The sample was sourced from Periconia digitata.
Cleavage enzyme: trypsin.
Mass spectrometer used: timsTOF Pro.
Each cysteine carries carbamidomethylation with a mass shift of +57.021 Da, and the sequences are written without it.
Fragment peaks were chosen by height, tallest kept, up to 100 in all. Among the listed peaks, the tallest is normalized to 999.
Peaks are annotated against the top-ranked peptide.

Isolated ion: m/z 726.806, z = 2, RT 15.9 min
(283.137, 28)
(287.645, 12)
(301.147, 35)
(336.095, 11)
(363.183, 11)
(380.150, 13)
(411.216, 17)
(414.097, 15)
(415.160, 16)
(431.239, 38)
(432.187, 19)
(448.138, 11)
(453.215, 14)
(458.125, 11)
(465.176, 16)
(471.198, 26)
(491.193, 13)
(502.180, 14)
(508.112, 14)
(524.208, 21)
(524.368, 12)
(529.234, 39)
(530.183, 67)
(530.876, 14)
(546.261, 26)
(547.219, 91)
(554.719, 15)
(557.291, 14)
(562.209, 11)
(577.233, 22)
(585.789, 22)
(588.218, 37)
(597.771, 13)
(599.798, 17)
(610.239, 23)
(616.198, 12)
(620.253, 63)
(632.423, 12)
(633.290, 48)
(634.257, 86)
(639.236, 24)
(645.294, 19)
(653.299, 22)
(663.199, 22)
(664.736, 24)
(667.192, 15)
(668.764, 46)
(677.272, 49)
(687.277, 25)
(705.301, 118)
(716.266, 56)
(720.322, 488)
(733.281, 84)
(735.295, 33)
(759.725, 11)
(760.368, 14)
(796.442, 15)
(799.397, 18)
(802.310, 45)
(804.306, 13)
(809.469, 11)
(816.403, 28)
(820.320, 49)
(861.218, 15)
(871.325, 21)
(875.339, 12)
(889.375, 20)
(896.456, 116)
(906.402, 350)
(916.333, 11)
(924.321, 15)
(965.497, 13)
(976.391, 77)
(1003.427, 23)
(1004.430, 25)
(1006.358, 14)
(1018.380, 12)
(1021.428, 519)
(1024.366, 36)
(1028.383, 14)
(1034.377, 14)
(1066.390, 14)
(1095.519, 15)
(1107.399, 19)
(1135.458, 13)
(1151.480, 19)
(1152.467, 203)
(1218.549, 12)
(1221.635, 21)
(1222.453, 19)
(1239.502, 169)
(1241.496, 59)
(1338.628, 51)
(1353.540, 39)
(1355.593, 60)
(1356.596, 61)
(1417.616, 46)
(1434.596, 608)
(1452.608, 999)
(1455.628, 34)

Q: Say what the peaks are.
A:
1452.608 → precursor
1021.428 → y8
720.322 → y6
906.402 → y7
1152.467 → y9
1239.502 → y10
547.219 → b5
530.183 → b5-NH3
620.253 → y10++
716.266 → b6-NH3
820.320 → b7
677.272 → y11++
633.290 → y5
668.764 → y11-NH3++
802.310 → b7-H2O
529.234 → y4-NH3
1353.540 → y11
431.239 → y3
301.147 → b3
283.137 → b3-H2O
546.261 → y4
1004.430 → y8-H2O M+1
1003.427 → y8-H2O
889.375 → y7-NH3
432.187 → b4
415.160 → b4-NH3

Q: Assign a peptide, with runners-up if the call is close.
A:
  VNSMDWSSDQQR, probability 99%